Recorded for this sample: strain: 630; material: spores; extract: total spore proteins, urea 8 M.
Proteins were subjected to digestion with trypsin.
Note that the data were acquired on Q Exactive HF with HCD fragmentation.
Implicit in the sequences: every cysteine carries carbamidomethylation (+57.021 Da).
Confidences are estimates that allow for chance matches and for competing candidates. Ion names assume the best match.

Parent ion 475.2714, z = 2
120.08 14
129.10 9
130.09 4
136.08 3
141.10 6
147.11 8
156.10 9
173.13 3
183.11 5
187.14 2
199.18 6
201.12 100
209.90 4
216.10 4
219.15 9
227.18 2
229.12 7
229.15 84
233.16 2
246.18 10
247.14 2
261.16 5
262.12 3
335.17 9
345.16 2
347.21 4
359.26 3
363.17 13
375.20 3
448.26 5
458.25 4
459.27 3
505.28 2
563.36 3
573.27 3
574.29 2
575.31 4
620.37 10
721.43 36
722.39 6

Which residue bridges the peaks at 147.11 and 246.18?
Taking the difference yields 99.07, in agreement with valine (V), residue mass 99.07.

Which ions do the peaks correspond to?
147.11 -> y1 +K | 246.18 -> y2 +V | 359.26 -> y3 +I | 563.36 -> y5 +GF | 620.37 -> y6 +G | 721.43 -> y7 +T | 229.12 -> b2 +DI | 129.10 -> y1-H2O | 130.09 -> y1-NH3 | 229.15 -> y2-NH3 | 573.27 -> b6-H2O | 201.12 -> a2 | 216.10 -> internal-TGG | 262.12 -> internal-GGF | 363.17 -> internal-TGGF | 375.20 -> internal-GGFI | 120.08 -> imm. F

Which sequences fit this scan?
- DITGGFIVK (very strong)